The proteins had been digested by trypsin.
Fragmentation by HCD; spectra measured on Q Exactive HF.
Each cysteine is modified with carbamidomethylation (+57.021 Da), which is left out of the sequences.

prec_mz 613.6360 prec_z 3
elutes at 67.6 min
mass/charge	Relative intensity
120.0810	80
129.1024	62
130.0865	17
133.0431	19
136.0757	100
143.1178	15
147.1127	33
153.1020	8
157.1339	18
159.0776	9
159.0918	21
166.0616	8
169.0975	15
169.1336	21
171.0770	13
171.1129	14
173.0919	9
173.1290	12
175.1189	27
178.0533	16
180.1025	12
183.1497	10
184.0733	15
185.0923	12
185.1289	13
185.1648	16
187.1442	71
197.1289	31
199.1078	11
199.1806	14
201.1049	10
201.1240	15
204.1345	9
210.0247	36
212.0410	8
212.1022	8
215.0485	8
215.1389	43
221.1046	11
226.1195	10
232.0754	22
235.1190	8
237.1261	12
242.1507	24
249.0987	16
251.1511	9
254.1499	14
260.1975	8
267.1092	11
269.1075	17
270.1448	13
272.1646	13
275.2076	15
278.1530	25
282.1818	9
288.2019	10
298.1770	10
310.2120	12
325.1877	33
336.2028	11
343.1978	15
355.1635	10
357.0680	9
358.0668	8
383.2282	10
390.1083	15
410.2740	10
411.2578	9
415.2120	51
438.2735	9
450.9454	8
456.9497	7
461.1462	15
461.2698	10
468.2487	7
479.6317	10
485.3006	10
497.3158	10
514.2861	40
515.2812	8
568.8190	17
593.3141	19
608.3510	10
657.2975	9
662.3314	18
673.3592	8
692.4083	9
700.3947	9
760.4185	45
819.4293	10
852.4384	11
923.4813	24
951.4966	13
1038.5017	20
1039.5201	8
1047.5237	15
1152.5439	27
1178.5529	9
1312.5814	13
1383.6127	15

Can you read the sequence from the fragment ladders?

Neutral precursor mass: 1837.886 Da, from m/z 613.6360 at charge 3+.

Reading the y ions from the C-terminus, with water plus a proton (19.018) as the start:
y1 147.1127: +128.0949 = K
y2 278.1530: +131.0403 = M
y3 415.2120: +137.0590 = H
y4 514.2861: +99.0741 = V
y6 760.4185: +246.1324 = a gap that may be F + V (this step gives no order)
y7 923.4813: +163.0628 = Y
y8 1038.5017: +115.0204 = D
y9 1152.5439: +114.0422 = N
y10 1312.5814: +160.0375 = C(+57.02)
y11 1383.6127: +71.0313 = A
The last y ion falls 455.28 short of MH+, which corresponds to an open gap

Start at 1.007 (a proton) and follow the b series from the N-terminus:
b(n) 242.1507: +241.1434 = a gap that may be L/I + Q (this step gives no order)
b(n) 343.1978: +101.0471 = T

Between the cleavages of b 343.1978 and y 1383.6127, by the precursor mass: 113.09 = L/I

From these steps alone: {241.1434}TLACNDY{246.1324}VHMK. L is written for L/I.

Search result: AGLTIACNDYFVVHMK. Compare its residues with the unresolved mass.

241.1434 = AGL (calculated 241.143)
246.1324 = FV (calculated 246.137)
The peptide's calculated mass is 1837.886 Da.

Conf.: 99%
Identified fragments: 120.0810 = immonium F; 129.1024 = y1-18; 130.0865 = y1-17; 133.0431 = immonium C(cam); 136.0757 = immonium Y; 147.1127 = y1; 242.1507 = b3; 278.1530 = y2; 325.1877 = b4-18; 336.2028 = int. VVH; 343.1978 = b4; 390.1083 = int. CND; 415.2120 = y3; 438.2735 = b5-18; 461.1462 = int. ACND; 514.2861 = y4; 760.4185 = y6; 923.4813 = y7; 1038.5017 = y8; 1152.5439 = y9; 1312.5814 = y10; 1383.6127 = y11